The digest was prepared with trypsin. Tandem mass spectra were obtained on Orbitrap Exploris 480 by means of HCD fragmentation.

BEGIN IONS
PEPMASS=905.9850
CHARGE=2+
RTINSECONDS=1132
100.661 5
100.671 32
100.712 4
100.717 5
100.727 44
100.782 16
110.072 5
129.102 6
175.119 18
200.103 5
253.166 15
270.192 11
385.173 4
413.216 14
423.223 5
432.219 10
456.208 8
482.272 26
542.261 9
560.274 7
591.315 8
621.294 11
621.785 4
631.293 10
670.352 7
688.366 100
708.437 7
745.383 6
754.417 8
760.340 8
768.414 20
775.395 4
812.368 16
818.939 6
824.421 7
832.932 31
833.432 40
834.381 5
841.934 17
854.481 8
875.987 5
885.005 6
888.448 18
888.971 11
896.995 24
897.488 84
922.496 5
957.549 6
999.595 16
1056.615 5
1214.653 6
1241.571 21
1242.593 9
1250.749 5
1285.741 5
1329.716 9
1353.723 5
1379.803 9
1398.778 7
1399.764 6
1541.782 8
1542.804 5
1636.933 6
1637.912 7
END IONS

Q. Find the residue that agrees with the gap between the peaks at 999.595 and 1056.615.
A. The spacing comes out at 57.020. That corresponds to glycine (G), residue mass 57.021.

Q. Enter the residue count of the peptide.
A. The peptide has 15 residues.

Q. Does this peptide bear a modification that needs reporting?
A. No reportable modification.

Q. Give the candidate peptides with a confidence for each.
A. LRPDLIYKGPMNHEK, 0.99

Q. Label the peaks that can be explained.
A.
m/z 110.072: imm H
m/z 129.102: y1-H2O
m/z 253.166: b2-NH3
m/z 270.192: b2
m/z 413.216: y3
m/z 482.272: b4
m/z 708.437: b6
m/z 768.414: b13++
m/z 812.368: y7
m/z 824.421: b14-NH3++
m/z 832.932: b14++
m/z 833.432: b14++ M+1
m/z 854.481: b7-NH3
m/z 896.995: prec-H2O++
m/z 897.488: prec-NH3++
m/z 999.595: b8
m/z 1056.615: b9
m/z 1329.716: y11
m/z 1398.778: b12
m/z 1541.782: y13

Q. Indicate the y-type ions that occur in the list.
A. y3, y7, y11 and y13.

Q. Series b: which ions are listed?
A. b2, b4, b6, b8, b9, b12, b13 and b14.

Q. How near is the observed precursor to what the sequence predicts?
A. The m/z calculates to 905.9853, so the error is -0.3 ppm.

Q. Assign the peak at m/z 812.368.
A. m/z 812.368: y7, the last 7 residues (GPMNHEK), charge 1+.